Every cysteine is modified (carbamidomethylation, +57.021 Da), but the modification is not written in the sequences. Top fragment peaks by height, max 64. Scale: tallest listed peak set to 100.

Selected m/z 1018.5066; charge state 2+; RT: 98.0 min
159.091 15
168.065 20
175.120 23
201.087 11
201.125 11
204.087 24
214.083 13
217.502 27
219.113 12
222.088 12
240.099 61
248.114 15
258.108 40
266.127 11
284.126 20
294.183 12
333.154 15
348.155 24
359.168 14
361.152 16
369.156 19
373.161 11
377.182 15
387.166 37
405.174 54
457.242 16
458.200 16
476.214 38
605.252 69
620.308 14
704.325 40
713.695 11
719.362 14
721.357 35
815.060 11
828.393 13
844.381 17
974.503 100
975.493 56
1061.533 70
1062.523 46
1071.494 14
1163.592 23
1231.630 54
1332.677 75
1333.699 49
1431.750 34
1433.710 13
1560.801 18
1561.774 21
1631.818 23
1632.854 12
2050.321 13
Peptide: (+42.01)-NTFAEVTGLSPGVTYYFK
Estimated confidence: 0.90
Modifications: acetylation on the N-terminus
Formula: C96H138N20O29
Precursor error: +2.4 ppm
Share of listed intensity explained: 70%
Backbone bonds with an ion: 12 of 17
Source protein: Fibronectin (FN1, P02751)
What each peak is: 201.087 is internal AE, 201.125 is internal VT, 219.113 is internal FA, 240.099 is b2-H2O, 258.108 is b2, 294.183 is y2, 348.155 is internal FAE, 377.182 is a3, 387.166 is b3-H2O, 405.174 is b3, 457.242 is y3, 458.200 is b4-H2O, 476.214 is b4, 605.252 is b5, 620.308 is y4, 704.325 is b6, 721.357 is y5, 844.381 is b8-H2O, 974.503 is y8, 975.493 is b9, 1061.533 is y9, 1062.523 is b10, 1231.630 is y11, 1332.677 is y12, 1431.750 is y13, 1560.801 is y14, 1561.774 is b15-H2O, 1631.818 is y15

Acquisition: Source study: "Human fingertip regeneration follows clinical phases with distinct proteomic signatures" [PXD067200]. Sample: Homo sapiens. Recorded for this sample: material: wound fluid; clinical group: fingertip amputation wound; treatment: silicone finger cap. The protein sample was treated with trypsin for digestion. The experiment used Q Exactive HF as its mass spectrometer.